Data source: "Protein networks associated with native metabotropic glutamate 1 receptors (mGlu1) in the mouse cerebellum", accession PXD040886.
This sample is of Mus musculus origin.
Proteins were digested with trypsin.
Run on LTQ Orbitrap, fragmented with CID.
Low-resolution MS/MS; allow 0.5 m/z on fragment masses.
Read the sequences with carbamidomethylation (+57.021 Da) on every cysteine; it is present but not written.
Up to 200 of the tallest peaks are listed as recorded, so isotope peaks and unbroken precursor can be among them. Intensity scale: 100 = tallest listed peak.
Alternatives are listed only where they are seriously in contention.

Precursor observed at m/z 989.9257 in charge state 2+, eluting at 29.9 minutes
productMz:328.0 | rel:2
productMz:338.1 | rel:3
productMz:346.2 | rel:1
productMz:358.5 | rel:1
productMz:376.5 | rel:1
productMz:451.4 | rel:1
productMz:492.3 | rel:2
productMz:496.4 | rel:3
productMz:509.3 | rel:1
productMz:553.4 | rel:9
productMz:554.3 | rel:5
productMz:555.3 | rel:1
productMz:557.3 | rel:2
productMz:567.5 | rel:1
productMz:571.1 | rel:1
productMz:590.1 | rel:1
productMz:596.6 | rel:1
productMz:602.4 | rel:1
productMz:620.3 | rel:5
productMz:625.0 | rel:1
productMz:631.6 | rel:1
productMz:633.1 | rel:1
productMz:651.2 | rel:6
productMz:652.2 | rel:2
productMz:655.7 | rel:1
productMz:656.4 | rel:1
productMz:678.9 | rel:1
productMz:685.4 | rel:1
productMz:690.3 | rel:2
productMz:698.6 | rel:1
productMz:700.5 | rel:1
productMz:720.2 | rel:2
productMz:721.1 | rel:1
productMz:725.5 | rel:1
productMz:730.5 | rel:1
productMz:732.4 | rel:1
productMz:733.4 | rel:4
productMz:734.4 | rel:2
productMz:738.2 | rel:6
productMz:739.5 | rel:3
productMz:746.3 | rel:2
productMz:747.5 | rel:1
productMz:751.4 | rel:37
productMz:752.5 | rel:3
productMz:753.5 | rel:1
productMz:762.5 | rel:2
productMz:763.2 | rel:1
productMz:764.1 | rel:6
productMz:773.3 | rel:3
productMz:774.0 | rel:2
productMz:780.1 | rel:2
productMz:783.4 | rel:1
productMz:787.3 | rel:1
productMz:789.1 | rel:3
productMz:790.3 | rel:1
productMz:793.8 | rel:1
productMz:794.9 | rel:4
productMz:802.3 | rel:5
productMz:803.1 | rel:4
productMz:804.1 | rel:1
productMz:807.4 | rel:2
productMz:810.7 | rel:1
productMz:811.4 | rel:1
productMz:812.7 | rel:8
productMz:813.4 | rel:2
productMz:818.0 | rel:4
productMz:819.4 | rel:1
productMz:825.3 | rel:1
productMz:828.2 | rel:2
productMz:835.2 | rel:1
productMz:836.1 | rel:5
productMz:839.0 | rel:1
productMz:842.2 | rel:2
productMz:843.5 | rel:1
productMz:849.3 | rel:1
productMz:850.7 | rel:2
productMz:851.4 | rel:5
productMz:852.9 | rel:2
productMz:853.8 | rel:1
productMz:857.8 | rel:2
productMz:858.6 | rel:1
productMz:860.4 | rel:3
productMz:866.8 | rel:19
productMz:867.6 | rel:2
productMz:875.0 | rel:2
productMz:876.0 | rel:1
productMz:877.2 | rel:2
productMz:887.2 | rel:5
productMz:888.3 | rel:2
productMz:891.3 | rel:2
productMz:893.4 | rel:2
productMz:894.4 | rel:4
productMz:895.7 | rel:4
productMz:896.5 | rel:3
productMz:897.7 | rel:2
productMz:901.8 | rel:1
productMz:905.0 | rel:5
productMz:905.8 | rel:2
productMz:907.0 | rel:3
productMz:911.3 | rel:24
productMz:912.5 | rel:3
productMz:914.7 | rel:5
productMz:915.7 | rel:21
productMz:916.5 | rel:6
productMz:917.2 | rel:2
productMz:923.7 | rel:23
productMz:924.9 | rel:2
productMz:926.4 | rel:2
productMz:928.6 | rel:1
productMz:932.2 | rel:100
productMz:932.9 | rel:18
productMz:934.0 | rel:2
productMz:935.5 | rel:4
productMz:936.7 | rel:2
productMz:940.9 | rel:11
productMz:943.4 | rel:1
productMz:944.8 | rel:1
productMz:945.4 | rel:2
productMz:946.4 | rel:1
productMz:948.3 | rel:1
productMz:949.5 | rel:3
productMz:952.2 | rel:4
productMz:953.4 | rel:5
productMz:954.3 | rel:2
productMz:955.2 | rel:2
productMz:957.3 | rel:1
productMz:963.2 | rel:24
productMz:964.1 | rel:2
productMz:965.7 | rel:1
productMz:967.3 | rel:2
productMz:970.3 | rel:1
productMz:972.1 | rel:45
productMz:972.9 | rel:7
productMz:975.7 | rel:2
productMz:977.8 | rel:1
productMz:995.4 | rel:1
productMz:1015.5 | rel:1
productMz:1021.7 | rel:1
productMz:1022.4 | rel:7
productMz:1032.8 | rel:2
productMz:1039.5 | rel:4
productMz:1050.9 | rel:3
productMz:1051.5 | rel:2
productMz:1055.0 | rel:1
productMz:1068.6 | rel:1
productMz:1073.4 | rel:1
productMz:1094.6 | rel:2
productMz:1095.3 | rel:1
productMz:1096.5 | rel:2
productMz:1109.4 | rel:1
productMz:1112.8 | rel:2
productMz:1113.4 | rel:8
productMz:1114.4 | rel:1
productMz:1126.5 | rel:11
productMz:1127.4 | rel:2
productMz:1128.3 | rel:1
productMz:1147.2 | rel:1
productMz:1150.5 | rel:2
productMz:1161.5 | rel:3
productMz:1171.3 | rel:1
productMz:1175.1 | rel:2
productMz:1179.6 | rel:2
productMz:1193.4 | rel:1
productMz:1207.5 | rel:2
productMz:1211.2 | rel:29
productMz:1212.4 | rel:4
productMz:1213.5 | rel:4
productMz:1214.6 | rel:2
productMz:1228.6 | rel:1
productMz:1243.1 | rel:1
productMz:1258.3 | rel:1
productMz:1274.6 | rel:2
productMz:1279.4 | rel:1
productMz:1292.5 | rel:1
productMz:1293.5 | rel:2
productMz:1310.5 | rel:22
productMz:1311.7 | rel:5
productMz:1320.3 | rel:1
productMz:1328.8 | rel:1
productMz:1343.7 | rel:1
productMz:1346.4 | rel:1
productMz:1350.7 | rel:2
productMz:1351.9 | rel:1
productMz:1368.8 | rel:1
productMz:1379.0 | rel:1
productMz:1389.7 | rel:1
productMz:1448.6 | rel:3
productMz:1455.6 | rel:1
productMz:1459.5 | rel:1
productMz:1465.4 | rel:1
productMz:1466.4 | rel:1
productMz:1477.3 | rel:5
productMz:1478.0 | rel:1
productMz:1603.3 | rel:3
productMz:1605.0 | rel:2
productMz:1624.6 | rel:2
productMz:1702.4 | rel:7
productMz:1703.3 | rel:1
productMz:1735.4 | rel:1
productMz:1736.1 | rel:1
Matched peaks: 496.4 y4+ | 751.4 y7+ +PSA | 911.3 y8+ +C | 1039.5 y9+ +Q | 1126.5 y10+ +S | 1213.5 y11+ +S | 1310.5 y12+ +P | 812.7 y14++ +FS(ph) | 1022.4 y9-NH3+ | 1293.5 y12-NH3+ | 338.1 b3-NH3+ | 651.2 b5-H2O+ | 836.1 b7-NH3+ | 1211.2 b10-NH3+ | 738.2 a6+ | 940.9 parent-H3PO4++ | 652.2 b5-H2O+ isotope | 752.5 y7+ isotope | 912.5 y8+ isotope | 1127.4 y10+ isotope | 1212.4 b10-NH3+ isotope | 1214.6 y11+ isotope | 1311.7 y12+ isotope
Proposed peptide: QPEFS(ph)PSSQCPSAHVQL - 99%
Formula: C81H124N23O31PS | Monoisotopic mass: 1977.8292 Da | Intensity explained: 26% | Bond coverage: 8 of 16